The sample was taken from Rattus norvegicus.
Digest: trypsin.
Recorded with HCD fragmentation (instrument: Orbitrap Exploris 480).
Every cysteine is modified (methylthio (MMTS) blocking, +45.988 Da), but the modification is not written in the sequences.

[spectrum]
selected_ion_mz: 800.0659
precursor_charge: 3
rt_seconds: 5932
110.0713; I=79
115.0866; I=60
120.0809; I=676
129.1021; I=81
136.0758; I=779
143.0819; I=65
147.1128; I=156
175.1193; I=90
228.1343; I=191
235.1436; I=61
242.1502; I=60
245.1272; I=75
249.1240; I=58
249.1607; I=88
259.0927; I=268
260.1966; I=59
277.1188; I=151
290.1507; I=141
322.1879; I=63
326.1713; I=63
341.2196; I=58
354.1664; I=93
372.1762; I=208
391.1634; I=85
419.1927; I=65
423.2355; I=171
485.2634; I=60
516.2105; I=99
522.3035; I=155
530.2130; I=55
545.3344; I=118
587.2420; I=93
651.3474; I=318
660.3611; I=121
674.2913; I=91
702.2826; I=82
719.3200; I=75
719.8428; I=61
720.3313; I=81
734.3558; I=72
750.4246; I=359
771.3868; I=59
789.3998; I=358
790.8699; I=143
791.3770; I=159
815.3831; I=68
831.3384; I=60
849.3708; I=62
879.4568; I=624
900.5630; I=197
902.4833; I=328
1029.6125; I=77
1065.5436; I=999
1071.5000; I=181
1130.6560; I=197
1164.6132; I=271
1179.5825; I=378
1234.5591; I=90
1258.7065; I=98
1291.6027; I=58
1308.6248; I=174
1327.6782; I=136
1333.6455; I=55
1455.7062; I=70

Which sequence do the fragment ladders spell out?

Precursor: m/z 800.0659; charge: 3+; neutral mass: 2397.176 Da.

Beginning at water plus a proton (19.018), read the y ions from the C-terminus:
y1 147.1128: +128.0950 = K
y2 260.1966: +113.0838 = L/I
y ion 545.3344: +285.1378 = tentatively E + R, or V + W, order unknown
y ion 660.3611: +115.0267 = D
y ion 789.3998: +129.0387 = E
y ion 902.4833: +113.0835 = L/I
y ion 1065.5436: +163.0603 = Y
y ion 1164.6132: +99.0696 = V
y ion 1327.6782: +163.0650 = Y
The gap from the last y ion to the whole peptide (MH+) is 1070.50, which corresponds to an unassigned stretch

b ions read from the N-terminal end; the starting point is a proton (1.007):
b2 259.0927: +258.0854 = tentatively E + E
b3 372.1762: +113.0835 = L/I
b4 485.2634: +113.0872 = L/I
b ion 815.3831: +330.1197 = an unassigned stretch
b ion 1071.5000: +256.1169 = tentatively Q + Q
b ion 1234.5591: +163.0591 = Y

Together the steps give <gap 258.0854>LL<gap 330.1197><gap 256.1169>YVYLED<gap 285.1378>LK, with each open stretch written as its mass. Leu and Ile weigh the same, so both are written L.

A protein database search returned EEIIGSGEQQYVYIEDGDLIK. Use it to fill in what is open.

Gap 258.0854 -> EE (258.085)
Gap 330.1197 -> GSGE (330.118)
Gap 256.1169 -> QQ (256.117)
Gap 285.1378 -> GDL (285.132)
Total: 2397.159 Da calculated, 2397.176 Da from the precursor.

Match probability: 99%
What each peak is: 147.1128 = y1; 260.1966 = y2; 545.3344 = y5; 660.3611 = y6; 789.3998 = y7; 902.4833 = y8; 1065.5436 = y9; 1164.6132 = y10; 1327.6782 = y11; 259.0927 = b2; 372.1762 = b3; 485.2634 = b4; 815.3831 = b8; 1071.5000 = b10; 1234.5591 = b11; 129.1021 = y1-H2O; 771.3868 = y7-H2O; 354.1664 = b3-H2O; 136.0758 = imm Y
Probable second peptide in the scan: AAFENWEVEVTFR (2+, m/z 799.39): 143.0819 = b2; 175.1193 = y1; 290.1507 = b3; 322.1879 = y2; 419.1927 = b4; 423.2355 = y3; 522.3035 = y4; 651.3474 = y5; 719.3200 = b6; 879.4568 = y7; 1179.5825 = y9; 1308.6248 = y10